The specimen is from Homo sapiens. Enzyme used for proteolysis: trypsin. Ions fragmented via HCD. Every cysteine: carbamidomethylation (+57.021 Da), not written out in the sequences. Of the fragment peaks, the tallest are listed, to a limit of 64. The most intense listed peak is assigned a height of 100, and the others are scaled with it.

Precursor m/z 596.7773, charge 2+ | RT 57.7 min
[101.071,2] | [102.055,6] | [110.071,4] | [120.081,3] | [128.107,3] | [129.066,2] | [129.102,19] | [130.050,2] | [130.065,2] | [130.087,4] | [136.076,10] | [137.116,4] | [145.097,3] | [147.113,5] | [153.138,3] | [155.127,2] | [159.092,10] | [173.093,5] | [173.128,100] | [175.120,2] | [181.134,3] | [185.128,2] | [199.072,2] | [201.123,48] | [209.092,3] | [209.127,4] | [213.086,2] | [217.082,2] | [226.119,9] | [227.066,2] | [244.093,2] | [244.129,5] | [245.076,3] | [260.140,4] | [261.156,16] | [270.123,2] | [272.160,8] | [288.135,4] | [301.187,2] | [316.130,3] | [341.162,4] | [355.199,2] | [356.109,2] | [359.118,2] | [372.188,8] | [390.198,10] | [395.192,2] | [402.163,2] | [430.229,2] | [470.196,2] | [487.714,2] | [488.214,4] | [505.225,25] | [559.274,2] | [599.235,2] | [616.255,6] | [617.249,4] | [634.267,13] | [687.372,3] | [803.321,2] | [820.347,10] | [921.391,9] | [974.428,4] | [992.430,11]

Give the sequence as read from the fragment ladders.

A neutral mass of 1191.540 Da follows from the precursor at m/z 596.7773 with charge 2+.

y ions: C-terminus first, starting mass water plus a proton (19.018):
y1 147.113: +128.095 = K
y2 261.156: +114.043 = N
y3 390.198: +129.042 = E
y4 505.225: +115.027 = tentatively D
y5 634.267: +129.042 = E
y6 820.347: +186.080 = W
y7 921.391: +101.044 = T
y8 992.430: +71.039 = A
From the last y ion up to MH+: 200.12 = a gap (could be L/I + S, or T + V, in either order)

The b series goes from the N-terminus, and its starting value is a proton (1.007):
b2 201.123: +200.116 = a gap (could be L/I + S, or T + V, in either order)
b3 272.160: +71.037 = A

That gives [200.116 Da]ATWE[115.027 Da]ENK; these steps do not settle the rest.

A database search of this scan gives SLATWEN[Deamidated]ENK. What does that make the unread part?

SL accounts for the 200.116 gap (calc. 200.116).
N[Deamidated] accounts for the 115.027 gap (calc. 115.027).
Calculated mass 1191.541 Da; observed 1191.540 Da.

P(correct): 99%
Ion assignments:
| m/z | ion |
|---|---|
| 102.055 | imm. E |
| 129.102 | y1-H2O |
| 130.087 | y1-NH3 |
| 145.097 | int AT-CO |
| 147.113 | y1 |
| 159.092 | imm. W |
| 173.093 | int AT |
| 173.128 | a2 |
| 185.128 | int LA |
| 201.123 | b2 |
| 217.082 | int EN[Deamidated]-CO |
| 227.066 | int EN[Deamidated]-H2O |
| 244.093 | int EN |
| 244.129 | y2-NH3 |
| 245.076 | int EN[Deamidated] |
| 260.140 | int TW-CO |
| 261.156 | y2 |
| 270.123 | int TW-H2O |
| 272.160 | b3 |
| 288.135 | int TW |
| 316.130 | int WE |
| 355.199 | b4-H2O |
| 359.118 | int N[Deamidated]EN |
| 372.188 | y3-H2O |
| 390.198 | y3 |
| 402.163 | y6-NH3++ |
| 487.714 | y8-H2O++ |
| 488.214 | int ATWE |
| 505.225 | y4 |
| 616.255 | y5-H2O |
| 634.267 | y5 |
| 803.321 | y6-NH3 |
| 820.347 | y6 |
| 921.391 | y7 |
| 974.428 | y8-H2O |
| 992.430 | y8 |